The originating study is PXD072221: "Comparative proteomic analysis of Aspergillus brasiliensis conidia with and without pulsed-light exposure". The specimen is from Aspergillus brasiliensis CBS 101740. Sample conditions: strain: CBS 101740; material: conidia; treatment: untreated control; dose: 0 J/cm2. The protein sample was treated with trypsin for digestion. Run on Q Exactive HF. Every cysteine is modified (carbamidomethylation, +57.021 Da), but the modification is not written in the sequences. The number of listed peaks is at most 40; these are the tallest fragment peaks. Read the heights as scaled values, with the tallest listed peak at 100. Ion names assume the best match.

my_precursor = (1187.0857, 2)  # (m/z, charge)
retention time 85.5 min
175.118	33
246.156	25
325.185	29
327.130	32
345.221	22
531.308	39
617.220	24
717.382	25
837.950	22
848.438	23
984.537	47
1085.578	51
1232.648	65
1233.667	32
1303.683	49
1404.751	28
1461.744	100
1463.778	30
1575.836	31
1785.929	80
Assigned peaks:
175.118  y(1)
246.156  y(2)
345.221  y(3)
531.308  y(4)
717.382  y(5)
984.537  y(8)
1085.578  y(9)
1232.648  y(10)
1303.683  y(11)
1404.751  y(12)
1461.744  y(13)
1785.929  y(16)
327.130  b(3)-H2O
325.185  internal PNL
Suggested sequence: ETNAGDPNLGTAFTGPLWWVAR, probability 0.99
Modified residues: none; Elemental formula: C108H157N29O32; Monoisotopic mass: 2372.1549 Da; Error: +0.8 ppm; Share of listed intensity explained: 79%; Backbone bonds with an ion: 12 of 21; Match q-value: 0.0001; Protein match: PNPLA domain-containing protein (ASPBRDRAFT_675270, A0A1L9UKX2); Location: 221-242; Species: Aspergillus brasiliensis